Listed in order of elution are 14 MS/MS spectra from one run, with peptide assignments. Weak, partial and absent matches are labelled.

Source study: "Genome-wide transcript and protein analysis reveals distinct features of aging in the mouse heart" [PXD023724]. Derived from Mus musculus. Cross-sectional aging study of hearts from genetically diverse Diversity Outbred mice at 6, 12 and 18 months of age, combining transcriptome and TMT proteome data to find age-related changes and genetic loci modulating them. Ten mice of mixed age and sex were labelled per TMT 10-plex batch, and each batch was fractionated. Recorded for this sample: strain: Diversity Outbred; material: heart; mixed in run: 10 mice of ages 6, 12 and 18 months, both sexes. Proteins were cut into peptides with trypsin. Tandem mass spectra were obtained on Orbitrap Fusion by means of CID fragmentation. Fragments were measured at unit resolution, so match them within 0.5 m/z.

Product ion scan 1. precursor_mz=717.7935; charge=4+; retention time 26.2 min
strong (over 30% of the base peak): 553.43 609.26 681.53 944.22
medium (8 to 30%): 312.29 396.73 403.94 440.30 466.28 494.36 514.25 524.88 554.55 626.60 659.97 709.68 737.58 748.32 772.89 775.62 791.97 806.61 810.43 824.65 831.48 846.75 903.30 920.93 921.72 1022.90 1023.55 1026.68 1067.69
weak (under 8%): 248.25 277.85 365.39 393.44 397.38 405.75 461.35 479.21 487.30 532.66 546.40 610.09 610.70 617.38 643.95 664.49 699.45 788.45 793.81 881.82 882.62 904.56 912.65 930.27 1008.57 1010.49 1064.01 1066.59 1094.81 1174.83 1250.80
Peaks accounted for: [(312.29, "y2"), (365.39, "a1"), (393.44, "b1"), (440.30, "y3"), (466.28, "a2"), (494.36, "b2"), (553.43, "y4"), (554.55, "y4 M+1"), (609.26, "b3"), (610.09, "b3 M+1"), (659.97, "y10^2"), (664.49, "y5-NH3"), (681.53, "y5"), (699.45, "b10^2"), (737.58, "b4"), (791.97, "y12-H2O^2"), (806.61, "b5-H2O"), (810.43, "y6"), (824.65, "b5"), (920.93, "y14-H2O^2"), (930.27, "y14^2"), (1008.57, "y8-H2O"), (1010.49, "b7"), (1022.90, "y16^2"), (1026.68, "y8"), (1066.59, "y17^2")]
Putative IDs: {"[+229.1629]-YTDQSGEEEEDYESEEQLQHR plus a calcium ion in place of two protons (+37.947 Da), site not determined": "probable, 90%"}
Protein: Ubiquinone biosynthesis protein COQ9, mitochondrial (Coq9, Q8K1Z0)

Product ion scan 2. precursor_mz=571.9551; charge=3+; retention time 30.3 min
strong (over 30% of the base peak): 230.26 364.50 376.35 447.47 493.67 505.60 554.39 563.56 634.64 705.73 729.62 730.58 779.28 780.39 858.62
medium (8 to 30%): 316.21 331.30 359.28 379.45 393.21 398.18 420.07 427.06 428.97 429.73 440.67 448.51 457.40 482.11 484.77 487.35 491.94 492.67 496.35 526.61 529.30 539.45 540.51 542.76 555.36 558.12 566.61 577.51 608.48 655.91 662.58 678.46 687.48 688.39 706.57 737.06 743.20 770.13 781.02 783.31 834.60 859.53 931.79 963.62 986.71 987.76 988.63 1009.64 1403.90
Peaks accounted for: [(331.30, "a1"), (359.28, "b1"), (376.35, "y1"), (428.97, "y5^2"), (447.47, "y2"), (448.51, "y2 M+1"), (487.35, "b2"), (493.67, "y6^2"), (496.35, "b6-H2O^2"), (505.60, "b6^2"), (558.12, "y7^2"), (634.64, "b8^2"), (678.46, "y9^2"), (687.48, "y4-H2O"), (705.73, "y4"), (729.62, "b4"), (730.58, "b4 M+1"), (858.62, "b5"), (1009.64, "b6")]
Putative IDs: {"[+229.1629]-EQLEEEEEAK[+229.1629] + a sodium ion in place of a proton (+21.982 Da) (site open)": "probable, 90%"}
Protein: Myosin-9 (Myh9, Q8VDD5)

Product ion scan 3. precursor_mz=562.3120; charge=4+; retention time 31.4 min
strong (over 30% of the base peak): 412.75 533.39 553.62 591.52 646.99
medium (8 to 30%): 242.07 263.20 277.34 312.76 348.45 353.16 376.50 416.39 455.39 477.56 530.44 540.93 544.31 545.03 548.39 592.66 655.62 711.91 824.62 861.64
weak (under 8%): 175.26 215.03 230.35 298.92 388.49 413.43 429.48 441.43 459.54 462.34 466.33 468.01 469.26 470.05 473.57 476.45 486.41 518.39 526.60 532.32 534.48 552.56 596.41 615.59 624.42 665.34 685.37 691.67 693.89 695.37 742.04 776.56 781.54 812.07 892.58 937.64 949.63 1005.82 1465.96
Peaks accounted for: [(277.34, "b3^2"), (312.76, "b4^2"), (348.45, "b5^2"), (376.50, "y1"), (388.49, "a2"), (412.75, "b6^2"), (416.39, "b2"), (459.54, "y2-H2O"), (477.56, "y2"), (530.44, "y3-H2O"), (533.39, "b8^2"), (548.39, "y3"), (553.62, "b3"), (591.52, "y9^2"), (624.42, "b4"), (655.62, "y10^2"), (711.91, "y11^2"), (776.56, "y12^2"), (781.54, "b13^2"), (812.07, "y13^2"), (824.62, "b6"), (937.64, "b7")]
Putative IDs: {"[+229.1629]-GQ[+0.9840]HAAEIQPLAQSHATK[+229.1629]": "probable, 95%"}
Calculated monoisotopic mass: 2245.2221 Da; Share of listed intensity explained: 59%; Protein: Myoglobin (Mb, P04247)

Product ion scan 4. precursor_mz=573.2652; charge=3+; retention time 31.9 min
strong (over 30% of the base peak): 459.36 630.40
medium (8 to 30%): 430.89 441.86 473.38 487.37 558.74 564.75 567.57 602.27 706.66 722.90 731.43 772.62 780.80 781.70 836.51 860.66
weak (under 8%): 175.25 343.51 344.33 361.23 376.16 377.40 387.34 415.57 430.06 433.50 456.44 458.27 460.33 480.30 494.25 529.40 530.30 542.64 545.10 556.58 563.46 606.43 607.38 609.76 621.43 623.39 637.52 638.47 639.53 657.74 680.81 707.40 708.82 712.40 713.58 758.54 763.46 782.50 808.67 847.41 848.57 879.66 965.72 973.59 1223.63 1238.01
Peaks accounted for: [(175.25, "y1"), (430.89, "y7^2"), (456.44, "y4-NH3"), (459.36, "b2"), (460.33, "b2 M+1"), (473.38, "y4"), (494.25, "b6^2"), (558.74, "b7^2"), (567.57, "prec-H2O^3"), (602.27, "y5"), (606.43, "b3"), (623.39, "b8^2"), (630.40, "y10^2"), (707.40, "b4"), (722.90, "b10^2"), (731.43, "y6"), (763.46, "b11-H2O^2"), (772.62, "b11^2"), (860.66, "y7")]
Putative IDs: {"[+229.1629]-NDFTEEEEAQVR + a sodium ion in place of a proton (+21.982 Da) (site open)": "probable, 90%"}
Protein: S-phase kinase-associated protein 1 (Skp1, Q9WTX5)

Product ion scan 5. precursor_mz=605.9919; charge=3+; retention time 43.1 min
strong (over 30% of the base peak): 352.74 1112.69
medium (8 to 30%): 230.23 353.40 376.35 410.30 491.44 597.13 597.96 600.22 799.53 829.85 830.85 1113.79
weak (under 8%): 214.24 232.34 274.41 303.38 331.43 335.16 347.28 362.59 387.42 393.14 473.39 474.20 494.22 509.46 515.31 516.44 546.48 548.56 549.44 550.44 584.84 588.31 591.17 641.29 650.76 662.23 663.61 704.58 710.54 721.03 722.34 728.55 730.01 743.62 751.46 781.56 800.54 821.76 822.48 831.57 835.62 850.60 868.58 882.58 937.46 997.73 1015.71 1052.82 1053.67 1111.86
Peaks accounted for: [(303.38, "a1"), (331.43, "b1"), (352.74, "y4^2"), (376.35, "y1"), (410.30, "y5^2"), (473.39, "y2-H2O"), (474.20, "y2-H2O M+1"), (491.44, "y2"), (509.46, "y7^2"), (600.22, "prec-H2O^3"), (663.61, "b10^2"), (704.58, "y4"), (710.54, "b4-H2O"), (721.03, "b11^2"), (728.55, "b4"), (743.62, "y11^2"), (781.56, "b5-H2O"), (799.53, "b5"), (800.54, "b5 M+1"), (997.73, "b7"), (1112.69, "b8"), (1113.79, "b8 M+1")]
Putative IDs: {"[+229.1629]-TYFSAPTN[+0.9840]GRDK[+229.1629]": "confident, 99%"}
Calculated monoisotopic mass: 1814.9569 Da; Share of listed intensity explained: 59%

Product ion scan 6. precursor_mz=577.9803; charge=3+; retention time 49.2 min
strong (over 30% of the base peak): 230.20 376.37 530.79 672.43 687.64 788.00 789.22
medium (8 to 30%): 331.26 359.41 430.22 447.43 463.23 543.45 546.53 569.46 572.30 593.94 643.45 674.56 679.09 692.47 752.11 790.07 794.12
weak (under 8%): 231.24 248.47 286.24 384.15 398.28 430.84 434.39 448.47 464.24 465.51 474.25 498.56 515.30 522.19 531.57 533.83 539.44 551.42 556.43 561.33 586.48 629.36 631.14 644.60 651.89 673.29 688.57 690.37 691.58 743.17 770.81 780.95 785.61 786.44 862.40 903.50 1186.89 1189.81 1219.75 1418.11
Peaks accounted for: no assignments
Putative IDs: no peptide assigned

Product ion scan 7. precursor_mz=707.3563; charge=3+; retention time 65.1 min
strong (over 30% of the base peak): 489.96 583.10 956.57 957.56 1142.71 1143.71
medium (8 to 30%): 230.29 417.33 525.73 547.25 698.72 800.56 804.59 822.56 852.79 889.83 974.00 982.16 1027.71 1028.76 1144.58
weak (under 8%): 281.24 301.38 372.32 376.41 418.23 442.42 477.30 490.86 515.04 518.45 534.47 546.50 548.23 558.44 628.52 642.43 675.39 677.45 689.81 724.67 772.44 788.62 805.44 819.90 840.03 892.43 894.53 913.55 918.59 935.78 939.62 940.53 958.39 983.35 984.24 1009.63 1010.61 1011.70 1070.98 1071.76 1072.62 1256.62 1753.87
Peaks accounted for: [(417.33, "y3"), (418.23, "y3 M+1"), (442.42, "b2"), (546.50, "y4"), (547.25, "y9^2"), (583.10, "b8^2"), (840.03, "y14^2"), (852.79, "b13^2"), (889.83, "y15^2"), (894.53, "b6-H2O"), (939.62, "y8-NH3"), (956.57, "y8"), (957.56, "y8 M+1"), (1009.63, "b7-H2O"), (1010.61, "b7-H2O M+1"), (1027.71, "b7"), (1028.76, "b7 M+1")]
Putative IDs: {"[+229.1629]-IVYGHLDDPANQEIER and a sodium ion in place of a proton (+21.982 Da), position not fixed by the fragments": "possible, 40%"}

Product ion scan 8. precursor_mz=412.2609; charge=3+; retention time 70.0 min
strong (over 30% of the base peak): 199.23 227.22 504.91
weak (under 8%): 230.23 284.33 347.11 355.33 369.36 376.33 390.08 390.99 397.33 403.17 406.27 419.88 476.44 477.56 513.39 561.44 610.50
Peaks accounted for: [(199.23, "a2 or b4^2"), (227.22, "b2"), (284.33, "b3"), (376.33, "y1"), (397.33, "b4"), (419.88, "y5^2"), (504.91, "y7^2"), (610.50, "y3")]
Putative IDs: {"LIGIEVPHK[+229.1629]": "confident, 99%"}
Calculated monoisotopic mass: 1233.7648 Da; Share of listed intensity explained: 92%; Protein: Sarcalumenin (Srl, Q7TQ48)

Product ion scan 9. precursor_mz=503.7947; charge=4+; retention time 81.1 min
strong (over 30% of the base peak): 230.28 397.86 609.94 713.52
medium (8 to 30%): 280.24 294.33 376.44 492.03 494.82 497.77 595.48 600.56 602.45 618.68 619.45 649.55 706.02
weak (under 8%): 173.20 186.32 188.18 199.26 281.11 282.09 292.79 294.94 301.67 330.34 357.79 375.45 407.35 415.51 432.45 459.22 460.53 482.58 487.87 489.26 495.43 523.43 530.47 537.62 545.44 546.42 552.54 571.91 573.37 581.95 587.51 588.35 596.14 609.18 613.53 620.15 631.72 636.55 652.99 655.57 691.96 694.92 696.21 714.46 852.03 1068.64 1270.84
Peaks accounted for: [(294.33, "b1^2"), (376.44, "y1"), (407.35, "b3^2"), (545.44, "b5^2"), (587.51, "b1"), (600.56, "y8^2"), (602.45, "y3"), (649.55, "b7^2"), (706.02, "b8^2"), (713.52, "y10^2")]
Putative IDs: {"[+229.1629]-K[+229.1629]PEYLEGLPEK[+229.1629] and a sodium ion in place of a proton (+21.982 Da), position not fixed by the fragments": "probable, 90%"}

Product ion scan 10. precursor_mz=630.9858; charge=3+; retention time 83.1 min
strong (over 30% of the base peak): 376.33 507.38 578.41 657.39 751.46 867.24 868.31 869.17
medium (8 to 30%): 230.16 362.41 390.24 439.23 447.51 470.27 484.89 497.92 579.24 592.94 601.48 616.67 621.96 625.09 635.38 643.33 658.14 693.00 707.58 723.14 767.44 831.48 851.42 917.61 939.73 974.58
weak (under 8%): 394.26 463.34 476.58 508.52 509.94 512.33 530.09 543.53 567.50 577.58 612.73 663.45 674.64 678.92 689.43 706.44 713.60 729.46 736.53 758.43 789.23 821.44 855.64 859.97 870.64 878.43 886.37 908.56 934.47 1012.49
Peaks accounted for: [(376.33, "y1"), (390.24, "b1"), (470.27, "y6^2"), (507.38, "y2"), (508.52, "y2 M+1"), (578.41, "y3"), (579.24, "y3 M+1"), (601.48, "b4"), (625.09, "prec-H2O^3"), (657.39, "b10^2"), (674.64, "y10^2"), (693.00, "b11^2"), (723.14, "y11^2"), (729.46, "y4"), (751.46, "y12^2"), (758.43, "b12^2"), (851.42, "b6"), (934.47, "b7-H2O")]
Putative IDs: {"[+229.1629]-C[+57.0215]GPGYSTPLEAMK[+229.1629] + a sodium ion in place of a proton (+21.982 Da) (site open)": "probable, 90%"}
Protein: Methanethiol oxidase (Selenbp1, P17563)

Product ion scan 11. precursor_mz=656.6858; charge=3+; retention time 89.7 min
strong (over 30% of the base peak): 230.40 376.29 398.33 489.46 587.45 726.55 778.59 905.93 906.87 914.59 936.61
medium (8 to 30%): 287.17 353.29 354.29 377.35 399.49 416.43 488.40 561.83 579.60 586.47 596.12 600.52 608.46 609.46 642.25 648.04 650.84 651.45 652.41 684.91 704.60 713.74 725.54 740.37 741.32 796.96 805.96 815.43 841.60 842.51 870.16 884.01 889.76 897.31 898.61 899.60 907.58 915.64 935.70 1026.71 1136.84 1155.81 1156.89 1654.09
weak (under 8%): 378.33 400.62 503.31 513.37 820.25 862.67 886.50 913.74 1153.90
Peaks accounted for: [(376.29, "y1"), (377.35, "y1 M+1"), (398.33, "b2-H2O"), (399.49, "b2-H2O M+1"), (416.43, "b2"), (489.46, "y2"), (596.12, "b9^2"), (600.52, "b4"), (650.84, "prec-H2O^3"), (684.91, "y9^2"), (740.37, "b11^2"), (778.59, "y4"), (796.96, "b12^2"), (841.60, "b6 or y12^2"), (1026.71, "y6")]
Putative IDs: {"[+229.1629]-GEALLQTPEC[+57.0215]EIK[+229.1629] plus a sodium ion in place of a proton (+21.982 Da), site not determined": "probable, 90%"}
Protein: Titin (Ttn, A2ASS6)

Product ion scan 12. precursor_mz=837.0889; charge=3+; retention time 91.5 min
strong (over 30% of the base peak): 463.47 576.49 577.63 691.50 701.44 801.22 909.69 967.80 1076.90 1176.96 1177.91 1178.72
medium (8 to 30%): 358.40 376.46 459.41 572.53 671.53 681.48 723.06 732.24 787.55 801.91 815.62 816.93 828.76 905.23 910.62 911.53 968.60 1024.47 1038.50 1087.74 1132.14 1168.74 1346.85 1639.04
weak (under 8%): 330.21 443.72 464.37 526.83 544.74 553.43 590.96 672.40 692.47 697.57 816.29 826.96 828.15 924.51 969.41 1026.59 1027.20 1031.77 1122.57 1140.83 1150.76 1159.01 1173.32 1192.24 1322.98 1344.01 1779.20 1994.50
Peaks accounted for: no assignments
Putative IDs: not identified

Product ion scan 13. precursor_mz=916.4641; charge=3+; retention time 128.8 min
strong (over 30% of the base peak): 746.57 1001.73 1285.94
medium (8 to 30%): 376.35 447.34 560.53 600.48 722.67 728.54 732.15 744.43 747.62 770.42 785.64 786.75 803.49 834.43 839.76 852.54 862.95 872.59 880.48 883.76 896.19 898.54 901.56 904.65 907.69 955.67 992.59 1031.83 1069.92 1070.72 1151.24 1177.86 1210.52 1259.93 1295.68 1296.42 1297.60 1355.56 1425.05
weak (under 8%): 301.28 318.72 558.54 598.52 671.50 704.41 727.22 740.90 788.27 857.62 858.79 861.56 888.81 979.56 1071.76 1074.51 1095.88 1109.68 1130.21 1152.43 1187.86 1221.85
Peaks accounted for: [(301.28, "a1"), (376.35, "y1"), (447.34, "y2"), (560.53, "y3"), (600.48, "b4"), (728.54, "y5-H2O"), (732.15, "y11^2"), (746.57, "y5"), (747.62, "y5 M+1"), (785.64, "b6"), (786.75, "b6 M+1"), (880.48, "b7-H2O"), (898.54, "b7"), (955.67, "b8"), (992.59, "b17-H2O^2"), (1001.73, "b17^2"), (1069.92, "y8"), (1074.51, "y18^2"), (1130.21, "y19-H2O^2"), (1151.24, "b20^2"), (1177.86, "b21-H2O^2"), (1210.52, "y21^2"), (1285.94, "b11")]
Putative IDs: {"[+229.1629]-VAAENAIGQSDYTEIGDSVLAK[+229.1629] and a calcium ion in place of two protons (+37.947 Da), position not fixed by the fragments": "probable, 90%"}
Protein: Titin (Ttn, A2ASS6)

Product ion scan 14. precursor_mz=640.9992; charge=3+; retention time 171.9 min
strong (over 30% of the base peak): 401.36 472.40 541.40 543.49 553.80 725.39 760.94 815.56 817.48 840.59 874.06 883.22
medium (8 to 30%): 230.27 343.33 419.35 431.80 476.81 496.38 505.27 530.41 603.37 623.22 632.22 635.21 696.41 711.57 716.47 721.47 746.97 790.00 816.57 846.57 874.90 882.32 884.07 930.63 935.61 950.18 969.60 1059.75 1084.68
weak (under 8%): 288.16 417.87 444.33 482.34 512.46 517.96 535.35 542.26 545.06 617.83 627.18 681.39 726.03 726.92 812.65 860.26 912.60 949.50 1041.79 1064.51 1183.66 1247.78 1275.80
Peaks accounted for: no assignments
Putative IDs: unidentified